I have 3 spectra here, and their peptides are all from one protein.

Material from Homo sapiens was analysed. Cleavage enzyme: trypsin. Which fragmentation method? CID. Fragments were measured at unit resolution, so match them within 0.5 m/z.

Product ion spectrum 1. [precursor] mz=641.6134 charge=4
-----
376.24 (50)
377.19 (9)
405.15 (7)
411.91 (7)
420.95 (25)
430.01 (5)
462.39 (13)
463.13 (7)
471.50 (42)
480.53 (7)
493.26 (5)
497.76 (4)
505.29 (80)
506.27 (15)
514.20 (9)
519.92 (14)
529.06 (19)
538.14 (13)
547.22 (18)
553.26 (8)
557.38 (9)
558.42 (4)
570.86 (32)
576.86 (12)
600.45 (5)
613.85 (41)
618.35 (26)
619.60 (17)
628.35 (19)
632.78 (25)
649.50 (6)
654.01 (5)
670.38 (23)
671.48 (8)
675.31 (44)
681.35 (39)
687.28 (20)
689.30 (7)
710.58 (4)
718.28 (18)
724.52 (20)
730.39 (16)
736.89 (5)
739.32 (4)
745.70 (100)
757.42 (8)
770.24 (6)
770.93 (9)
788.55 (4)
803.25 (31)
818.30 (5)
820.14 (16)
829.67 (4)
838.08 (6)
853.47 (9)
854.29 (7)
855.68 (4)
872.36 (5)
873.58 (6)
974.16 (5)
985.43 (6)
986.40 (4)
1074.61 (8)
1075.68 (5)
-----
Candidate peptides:
* (tmt)-TILLSTTDPADFAVAEALEK(tmt) (99%)
Assignments:
y1 376.24
y1 iso1 377.19
y2 505.29
y2 iso1 506.27
b3 557.38
b3 iso1 558.42
y3-18 600.45
y3 618.35
b4 670.38
b4 iso1 671.48
y4 689.30
y12^2 745.70
b5 757.42
b13^2 788.55
y13^2 803.25
y5 818.30
b14^2 838.08
y14^2 853.47
b15^2 873.58
b8 1074.61
b8 iso1 1075.68

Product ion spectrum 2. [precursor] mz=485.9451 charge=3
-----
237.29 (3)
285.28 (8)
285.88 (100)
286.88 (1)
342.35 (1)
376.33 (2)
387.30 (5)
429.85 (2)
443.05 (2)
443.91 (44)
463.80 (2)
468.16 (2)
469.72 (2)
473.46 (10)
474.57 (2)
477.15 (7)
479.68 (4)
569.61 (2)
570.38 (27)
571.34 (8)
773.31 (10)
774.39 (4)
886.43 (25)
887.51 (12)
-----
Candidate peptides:
* (tmt)-NENDAIPPK(tmt) (99%)
Assignments:
y3^2 285.88
y1 376.33
b5^2 387.30
b6^2 443.91
y2 or b2 473.46
y3 570.38
y3 iso1 571.34
b5 773.31
b5 iso1 774.39
b6 886.43
b6 iso1 887.51

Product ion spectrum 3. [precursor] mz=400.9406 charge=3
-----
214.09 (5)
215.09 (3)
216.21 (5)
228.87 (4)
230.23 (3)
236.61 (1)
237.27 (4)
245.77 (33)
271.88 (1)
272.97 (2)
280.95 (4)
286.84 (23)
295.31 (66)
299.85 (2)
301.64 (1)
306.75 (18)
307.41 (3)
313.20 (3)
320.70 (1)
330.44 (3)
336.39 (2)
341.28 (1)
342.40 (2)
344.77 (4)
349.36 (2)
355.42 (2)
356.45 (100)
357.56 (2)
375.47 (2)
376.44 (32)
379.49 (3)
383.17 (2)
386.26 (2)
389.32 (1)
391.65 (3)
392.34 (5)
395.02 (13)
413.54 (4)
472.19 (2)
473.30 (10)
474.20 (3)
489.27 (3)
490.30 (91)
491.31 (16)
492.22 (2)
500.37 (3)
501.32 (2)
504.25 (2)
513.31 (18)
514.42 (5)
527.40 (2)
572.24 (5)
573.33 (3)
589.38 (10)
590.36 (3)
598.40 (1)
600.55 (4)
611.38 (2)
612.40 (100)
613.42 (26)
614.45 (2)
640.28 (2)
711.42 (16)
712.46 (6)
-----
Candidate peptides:
* (tmt)-VIAVVNK(tmt) (90%)
Assignments:
y2^2 245.77
y3^2 295.31
b4^2 306.75
y4^2 344.77
b5^2 356.45
y1 376.44
prec-18^3 395.02
y2-17 473.30
y2-17 iso1 474.20
y2 490.30
y2 iso1 491.31
b3 513.31
b3 iso1 514.42
y3 589.38
y3 iso1 590.36
b4 612.40
b4 iso1 613.42
b5 711.42
b5 iso1 712.46

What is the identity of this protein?
Afadin (AFDN, P55196).